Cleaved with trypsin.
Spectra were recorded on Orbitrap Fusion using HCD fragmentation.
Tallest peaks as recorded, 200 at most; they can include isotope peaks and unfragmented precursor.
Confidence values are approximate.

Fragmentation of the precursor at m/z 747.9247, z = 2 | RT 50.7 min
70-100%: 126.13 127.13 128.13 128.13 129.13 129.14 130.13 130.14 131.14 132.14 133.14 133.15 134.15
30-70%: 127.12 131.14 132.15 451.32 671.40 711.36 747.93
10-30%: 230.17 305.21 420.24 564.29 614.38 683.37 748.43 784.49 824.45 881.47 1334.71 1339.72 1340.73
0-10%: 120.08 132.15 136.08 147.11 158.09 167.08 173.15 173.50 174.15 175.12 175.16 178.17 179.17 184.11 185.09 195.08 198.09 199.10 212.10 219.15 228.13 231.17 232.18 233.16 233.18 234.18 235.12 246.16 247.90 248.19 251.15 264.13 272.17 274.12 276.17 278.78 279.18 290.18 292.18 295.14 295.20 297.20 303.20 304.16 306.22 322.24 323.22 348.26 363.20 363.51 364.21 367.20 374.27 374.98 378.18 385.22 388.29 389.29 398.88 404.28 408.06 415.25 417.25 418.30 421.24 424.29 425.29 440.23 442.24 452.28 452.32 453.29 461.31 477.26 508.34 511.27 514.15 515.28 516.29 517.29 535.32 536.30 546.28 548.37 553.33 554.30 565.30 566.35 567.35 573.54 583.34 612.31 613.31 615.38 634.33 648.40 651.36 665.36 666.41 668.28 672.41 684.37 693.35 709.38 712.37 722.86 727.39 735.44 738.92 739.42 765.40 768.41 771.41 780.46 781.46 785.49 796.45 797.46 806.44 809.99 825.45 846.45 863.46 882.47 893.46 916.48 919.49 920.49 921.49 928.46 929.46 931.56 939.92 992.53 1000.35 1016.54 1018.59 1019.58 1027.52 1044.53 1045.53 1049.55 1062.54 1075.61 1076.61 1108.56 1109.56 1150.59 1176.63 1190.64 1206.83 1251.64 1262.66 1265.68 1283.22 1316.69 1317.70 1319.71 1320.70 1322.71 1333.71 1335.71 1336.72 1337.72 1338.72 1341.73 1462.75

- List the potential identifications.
  (tmtpro)-DGSFIGYK(tmtpro)
Assignment confidence: 0.99
Lower-ranked matches: none

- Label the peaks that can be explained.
  451.32 = y1+; 614.38 = y2+; 671.40 = y3+; 784.49 = y4+; 931.56 = y5+; 1018.59 = y6+; 1075.61 = y7+; 420.24 = b1+; 477.26 = b2+; 564.29 = b3+; 711.36 = b4+; 824.45 = b5+; 881.47 = b6+; 1044.53 = b7+; 546.28 = b3-H2O+; 693.35 = b4-H2O+; 806.44 = b5-H2O+; 863.46 = b6-H2O+; 536.30 = a3+; 683.37 = a4+; 796.45 = a5+; 1016.54 = a7+; 738.92 = prec-H2O++; 747.93 = prec++; 120.08 = imm. F; 136.08 = imm. Y; 305.21 = tag ion; 126.13 = reporter ion; 127.12 = reporter ion; 127.13 = reporter ion; 128.13 = reporter ion; 128.13 = reporter ion; 129.13 = reporter ion; 129.14 = reporter ion; 130.13 = reporter ion; 130.14 = reporter ion; 131.14 = reporter ion; 131.14 = reporter ion; 132.14 = reporter ion; 132.15 = reporter ion; 132.15 = reporter ion; 133.14 = reporter ion; 133.15 = reporter ion; 134.15 = reporter ion; 306.22 = tag ion 13C; 421.24 = b1+ 13C; 452.32 = y1+ 13C; 565.30 = b3+ 13C; 615.38 = y2+ 13C; 672.41 = y3+ 13C; 684.37 = a4+ 13C; 712.37 = b4+ 13C; 739.42 = prec-H2O++ 13C; 748.43 = prec++ 13C; 785.49 = y4+ 13C; 797.46 = a5+ 13C; 825.45 = b5+ 13C; 882.47 = b6+ 13C; 1045.53 = b7+ 13C; 1076.61 = y7+ 13C
Another precursor seems to contribute: (tmtpro)-FTLNPNTTGVQNPHIER (3+, m/z 748.07): 175.12 = y1+; 304.16 = y2+; 417.25 = y3+; 553.33 = b2+; 554.30 = y4+; 651.36 = y5+; 666.41 = b3+; 765.40 = y6+; 780.46 = b4+; 893.46 = y7+; 992.53 = y8+; 1049.55 = y9+; 1150.59 = y10+; 1251.64 = y11+; 1462.75 = y13+